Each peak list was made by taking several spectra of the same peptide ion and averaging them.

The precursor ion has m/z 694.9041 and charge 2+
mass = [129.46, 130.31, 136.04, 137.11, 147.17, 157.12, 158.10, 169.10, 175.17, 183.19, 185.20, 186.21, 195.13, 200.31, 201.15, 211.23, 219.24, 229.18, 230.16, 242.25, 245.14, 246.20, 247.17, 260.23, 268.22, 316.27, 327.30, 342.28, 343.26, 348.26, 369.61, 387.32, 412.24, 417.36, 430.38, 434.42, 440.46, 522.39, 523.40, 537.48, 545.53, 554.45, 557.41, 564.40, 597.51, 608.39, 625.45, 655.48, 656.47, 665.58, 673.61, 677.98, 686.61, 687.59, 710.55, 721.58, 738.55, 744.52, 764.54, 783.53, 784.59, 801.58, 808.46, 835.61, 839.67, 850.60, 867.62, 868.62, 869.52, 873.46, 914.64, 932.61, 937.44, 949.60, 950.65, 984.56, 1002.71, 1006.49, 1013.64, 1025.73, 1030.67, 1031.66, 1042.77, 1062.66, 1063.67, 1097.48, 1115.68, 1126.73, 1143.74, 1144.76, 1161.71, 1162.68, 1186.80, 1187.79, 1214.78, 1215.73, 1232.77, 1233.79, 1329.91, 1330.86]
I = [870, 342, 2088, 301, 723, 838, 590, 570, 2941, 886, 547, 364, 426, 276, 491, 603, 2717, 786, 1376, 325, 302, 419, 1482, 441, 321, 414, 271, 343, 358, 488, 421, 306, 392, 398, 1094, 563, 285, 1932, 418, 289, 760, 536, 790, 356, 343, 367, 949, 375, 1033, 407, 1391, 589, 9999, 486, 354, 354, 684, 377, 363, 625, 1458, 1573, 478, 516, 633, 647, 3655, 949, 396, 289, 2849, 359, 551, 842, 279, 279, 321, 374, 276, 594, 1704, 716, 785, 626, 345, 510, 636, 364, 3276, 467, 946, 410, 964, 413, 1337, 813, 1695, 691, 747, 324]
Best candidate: RAVLNAIEYIAR (0.99)
Formula: C62H105N19O17
Monoisotopic mass: 1387.7936 Da
What each peak is:
175.17,y1
246.20,y2
522.39,y4
764.54,y6
835.61,y7
949.60,y8
1062.66,y9
1161.71,y10
1232.77,y11
327.30,b3
440.46,b4
554.45,b5
625.45,b6
738.55,b7
867.62,b8
1030.67,b9
1143.74,b10
1214.78,b11
157.12,y1-H2O
229.18,y2-NH3
342.28,y3-NH3
932.61,y8-NH3
211.23,b2-NH3
537.48,b5-NH3
721.58,b7-NH3
850.60,b8-NH3
1013.64,b9-NH3
1126.73,b10-NH3
200.31,a2
597.51,a6
710.55,a7
1186.80,a11
136.04,immonium Y
523.40,y4 isotope
868.62,b8 isotope
950.65,y8 isotope
1031.66,b9 isotope
1063.67,y9 isotope
1162.68,y10 isotope
1233.79,y11 isotope

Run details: The sample originates from Zea mays. Fragmentation method: HCD. Expect fragment mass errors of up to 0.5 m/z.